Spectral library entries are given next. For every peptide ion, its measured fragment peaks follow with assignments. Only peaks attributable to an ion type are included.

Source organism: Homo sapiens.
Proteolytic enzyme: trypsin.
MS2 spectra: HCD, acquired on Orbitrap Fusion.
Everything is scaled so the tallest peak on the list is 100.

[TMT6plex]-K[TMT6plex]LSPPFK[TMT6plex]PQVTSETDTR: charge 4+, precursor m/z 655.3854
276.166, int 100 (y2);
781.790, int 80 (b15+++);
394.275, int 33 (b3++);
916.492, int 19 (y14++);
1133.544, int 14 (y10);
230.170, int 13 (cleaved tag);
743.499, int 12 (b7++);
787.544, int 10 (b3);
495.997, int 10 (b7+++);
709.765, int 10 (b13+++);
867.966, int 10 (y13++);
350.759, int 7 (b2++);
175.119, int 7 (y1);
604.057, int 6 (b10+++);
637.741, int 6 (b11+++);
571.035, int 6 (b9+++);
809.364, int 6 (y7);
294.217, int 5 (b1++);
651.381, int 4 (precursor-NH3++++ iso1);
611.330, int 4 (y14+++);
960.010, int 4 (y15++);
856.047, int 4 (b9++);
908.428, int 4 (y8);
708.314, int 4 (y6);
651.634, int 4 (precursor-NH3++++ iso2);
259.140, int 3 (y2-NH3);
650.881, int 3 (precursor-H2O++++);
226.118, int 3 (PQ internal);
587.428, int 3 (b1);
1016.547, int 3 (y16++);
651.133, int 3 (precursor-NH3++++);
666.751, int 3 (b12+++);
385.271, int 3 (b3-H2O++)
Match confidence: 99%

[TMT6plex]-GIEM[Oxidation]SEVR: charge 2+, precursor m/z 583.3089
551.309, int 100 (precursor-CH4SO++);
274.187, int 12 (y2);
828.431, int 10 (b6-CH4SO);
892.429, int 4 (b6);
175.119, int 4 (y1);
230.170, int 4 (cleaved tag);
529.320, int 3 (b3);
372.280, int 2 (a2);
927.498, int 2 (b7-CH4SO);
501.324, int 2 (a3);
574.302, int 2 (precursor-H2O++);
573.299, int 1 (y5-CH4SO);
257.160, int 1 (y2-NH3);
400.275, int 1 (b2);
699.387, int 1 (b5-CH4SO);
612.357, int 1 (b4-CH4SO);
158.092, int 1 (y1-NH3)
Match confidence: 99%

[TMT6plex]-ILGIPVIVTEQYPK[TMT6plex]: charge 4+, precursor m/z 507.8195
473.328, int 100 (y2);
626.444, int 53 (b4);
136.076, int 43 (imm(Y));
513.359, int 41 (b3);
237.168, int 29 (y2++);
822.565, int 27 (b6);
376.275, int 20 (y1);
935.650, int 13 (b7);
598.449, int 9 (a4);
636.392, int 9 (y3);
310.212, int 7 (IPV internal);
230.170, int 7 (cleaved tag);
197.128, int 6 (PV internal);
359.156, int 5 (TEQ internal);
1034.718, int 5 (b8);
409.280, int 4 (PVIV internal);
343.254, int 4 (b1);
231.097, int 4 (TE internal);
456.338, int 4 (b2);
101.071, int 4 (imm(Q));
169.133, int 4 (PV-CO internal);
994.542, int 3 (y6);
639.371, int 3 (PVIVTE internal);
240.098, int 3 (EQ-H2O internal);
510.328, int 2 (PVIVT internal);
213.160, int 2 (VI internal);
315.259, int 2 (a1);
102.055, int 2 (imm(E));
183.113, int 2 (VT-H2O internal);
185.165, int 2 (VI-CO internal);
258.108, int 2 (EQ internal);
458.222, int 2 (VTEQ internal);
203.102, int 2 (TE-CO internal);
747.425, int 2 (y4-NH3);
893.493, int 2 (y5);
201.123, int 2 (VT internal);
1093.607, int 1 (y7);
764.453, int 1 (y4);
318.699, int 1 (y3++);
794.570, int 1 (a6)
Match confidence: 99%